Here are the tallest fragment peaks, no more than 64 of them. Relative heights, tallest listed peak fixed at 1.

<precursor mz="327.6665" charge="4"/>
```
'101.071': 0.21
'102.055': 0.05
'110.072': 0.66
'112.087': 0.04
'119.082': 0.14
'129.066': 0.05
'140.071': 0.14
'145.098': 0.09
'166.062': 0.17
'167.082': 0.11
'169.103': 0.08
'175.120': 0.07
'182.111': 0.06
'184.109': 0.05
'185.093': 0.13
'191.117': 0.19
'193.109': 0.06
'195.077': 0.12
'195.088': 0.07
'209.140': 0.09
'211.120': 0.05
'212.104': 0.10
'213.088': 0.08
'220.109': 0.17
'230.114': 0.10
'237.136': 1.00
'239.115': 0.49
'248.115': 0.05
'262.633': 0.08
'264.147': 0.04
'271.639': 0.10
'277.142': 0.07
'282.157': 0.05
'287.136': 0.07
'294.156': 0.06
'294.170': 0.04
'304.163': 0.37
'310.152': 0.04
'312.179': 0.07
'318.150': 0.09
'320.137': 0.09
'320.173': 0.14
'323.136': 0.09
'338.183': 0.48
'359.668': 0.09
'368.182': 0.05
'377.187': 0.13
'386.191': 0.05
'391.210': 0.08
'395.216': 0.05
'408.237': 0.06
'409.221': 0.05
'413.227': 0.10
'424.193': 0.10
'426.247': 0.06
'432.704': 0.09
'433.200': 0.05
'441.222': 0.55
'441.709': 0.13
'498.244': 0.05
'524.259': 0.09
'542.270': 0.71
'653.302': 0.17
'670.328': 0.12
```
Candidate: VHTAQTQTHRE
Probability correct: 0.99
Modifications: none
Elemental formula: C53H86N20O19
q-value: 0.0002
Observed mass: 1306.637 Da
Peak identities:
- 304.163: y2 +RE
- 441.222: y3 +H
- 542.270: y4 +T
- 271.639: y4^2
- 670.328: y5 +Q
- 386.191: y6^2 +T
- 237.136: b2 +VH
- 338.183: b3 +T
- 409.221: b4 +A
- 287.136: y2-NH3
- 424.193: y3-NH3
- 524.259: y4-H2O
- 262.633: y4-H2O^2
- 653.302: y5-NH3
- 377.187: y6-H2O^2
- 441.709: y7-NH3^2
- 320.173: b3-H2O
- 391.210: b4-H2O
- 209.140: a2
- 211.120: int. HT-CO
- 212.104: int. QT-H2O
- 230.114: int. QT
- 239.115: int. HT
- 294.170: int. HR
- 310.152: int. HTA
- 395.216: int. THR
- 101.071: immonium Q
- 102.055: immonium E
- 110.072: immonium H
- 112.087: immonium R-NH3

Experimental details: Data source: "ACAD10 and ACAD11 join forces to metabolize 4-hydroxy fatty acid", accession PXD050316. The sample was obtained from Homo sapiens. Recorded for this sample: material: cell lysate affinity pull-down; extract: anti-HA pull-down. Proteins were digested with Glu-C. The measurements used Orbitrap Fusion Lumos as the mass spectrometer and HCD for fragmentation.